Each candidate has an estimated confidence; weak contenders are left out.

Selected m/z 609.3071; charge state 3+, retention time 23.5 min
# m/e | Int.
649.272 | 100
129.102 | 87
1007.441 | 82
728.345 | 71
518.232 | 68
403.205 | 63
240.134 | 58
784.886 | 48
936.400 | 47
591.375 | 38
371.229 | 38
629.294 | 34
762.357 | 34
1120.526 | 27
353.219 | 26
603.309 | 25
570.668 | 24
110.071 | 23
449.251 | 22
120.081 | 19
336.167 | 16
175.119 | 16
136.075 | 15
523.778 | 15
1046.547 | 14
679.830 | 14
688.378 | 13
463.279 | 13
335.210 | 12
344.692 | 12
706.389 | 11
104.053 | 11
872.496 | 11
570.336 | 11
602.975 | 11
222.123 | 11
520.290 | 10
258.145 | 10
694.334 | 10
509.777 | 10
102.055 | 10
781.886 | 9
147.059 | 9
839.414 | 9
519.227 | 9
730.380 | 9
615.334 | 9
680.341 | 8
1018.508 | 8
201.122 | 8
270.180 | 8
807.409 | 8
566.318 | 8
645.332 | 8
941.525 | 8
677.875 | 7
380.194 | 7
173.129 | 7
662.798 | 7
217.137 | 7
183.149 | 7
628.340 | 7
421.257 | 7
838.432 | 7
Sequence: EKLPTHIAC(pam)IMDGNGR [0.90]
Modifications: propionamide on C9; Precursor error: +1.1 ppm; Bonds covered: 11 of 15; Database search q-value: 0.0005; Protein match: Isoprenyl transferase (Amuc_1193, B2URD3); Observed mass: 1824.899 Da
Peak labels: 175.119: y_1, 403.205: y_4, 518.232: y_5, 649.272: y_6, 762.357: y_7, 936.400: y_8, 1007.441: y_9, 1120.526: y_10, 629.294: y_11^2+, 728.345: y_13^2+, 784.886: y_14^2+, 258.145: b_2, 371.229: b_3, 706.389: b_6, 240.134: b_2-18, 353.219: b_3-18, 688.378: b_6-18, 344.692: b_6-18^2+, 872.496: b_8-18, 1046.547: b_9-18, 523.778: b_9-18^2+, 102.055: a_1, 603.309: precursor-18^3+, 336.167: internal PTH, 449.251: internal LPTH, 520.290: internal PTHIA, 694.334: internal PTHIAC(pam), 104.053: immonium M, 110.071: immonium H

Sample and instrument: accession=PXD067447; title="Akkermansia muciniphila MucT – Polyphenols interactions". Sample: Akkermansia muciniphila ATCC BAA-835. Sample details: strain: MucT (ATCC BAA-835); material: cells; medium: basal medium; treatment: vehicle control; time: 12 h. Protein digestion was performed with trypsin. Precursors were fragmented using HCD; instrument: Orbitrap Exploris 480.